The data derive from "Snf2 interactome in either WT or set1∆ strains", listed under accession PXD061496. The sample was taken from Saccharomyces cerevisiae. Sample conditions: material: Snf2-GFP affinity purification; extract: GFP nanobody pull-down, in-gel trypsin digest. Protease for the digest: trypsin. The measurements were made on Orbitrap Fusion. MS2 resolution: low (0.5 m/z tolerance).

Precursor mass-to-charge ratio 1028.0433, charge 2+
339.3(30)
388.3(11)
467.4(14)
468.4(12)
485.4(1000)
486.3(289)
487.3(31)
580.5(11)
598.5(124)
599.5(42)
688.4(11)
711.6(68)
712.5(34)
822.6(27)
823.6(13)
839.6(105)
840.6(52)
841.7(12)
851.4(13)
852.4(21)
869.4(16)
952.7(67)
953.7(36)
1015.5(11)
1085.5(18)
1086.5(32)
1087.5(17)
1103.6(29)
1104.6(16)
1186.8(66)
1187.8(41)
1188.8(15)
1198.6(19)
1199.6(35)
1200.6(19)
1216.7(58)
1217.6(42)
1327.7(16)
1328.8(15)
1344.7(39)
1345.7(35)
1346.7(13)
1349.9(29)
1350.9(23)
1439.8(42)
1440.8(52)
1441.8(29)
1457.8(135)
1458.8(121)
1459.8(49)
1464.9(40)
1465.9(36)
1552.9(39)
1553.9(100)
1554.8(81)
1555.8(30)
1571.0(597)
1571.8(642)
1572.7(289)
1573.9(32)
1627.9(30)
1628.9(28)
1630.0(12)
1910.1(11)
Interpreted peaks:
388.3  y3
467.4  y4-18
485.4  y4
486.3  y4 13C
580.5  y5-18
598.5  y5
599.5  y5 13C
688.4  b6-18
711.6  y6
712.5  y6 13C
822.6  y7-17
823.6  y7-17 13C
839.6  y7
840.6  y7 13C
851.4  b7-18
852.4  b7-17
869.4  b7
952.7  y8
953.7  y8 13C
1015.5  b8-17
1085.5  b9-18
1086.5  b9-17
1087.5  b9-17 13C
1103.6  b9
1104.6  b9 13C
1186.8  y10
1187.8  y10 13C
1198.6  b10-18
1199.6  b10-17
1200.6  b10-17 13C
1216.7  b10
1217.6  b10 13C
1344.7  b11
1345.7  b11 13C
1349.9  y11
1350.9  y11 13C
1439.8  b12-18
1440.8  b12-17
1441.8  b12-17 13C
1457.8  b12
1458.8  b12 13C
1464.9  y12
1465.9  y12 13C
1552.9  b13-18
1553.9  b13-17
1554.8  b13-17 13C
1571.0  b13
1627.9  y13
1628.9  y13 13C
First choice: ENALYDYYALQLLPLQK, 99%
PTMs: none | Chemical formula: C97H147N21O28 | Mass error: -0.2 ppm | Matched intensity: 76% | Backbone bonds with an ion: 10 of 16 | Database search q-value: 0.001 | Source protein: Transcription regulatory protein SNF2 (SNF2, P22082) | Protein positions: 527-543 | Protein's organism: Saccharomyces cerevisiae | Precursor neutral mass: 2054.072 Da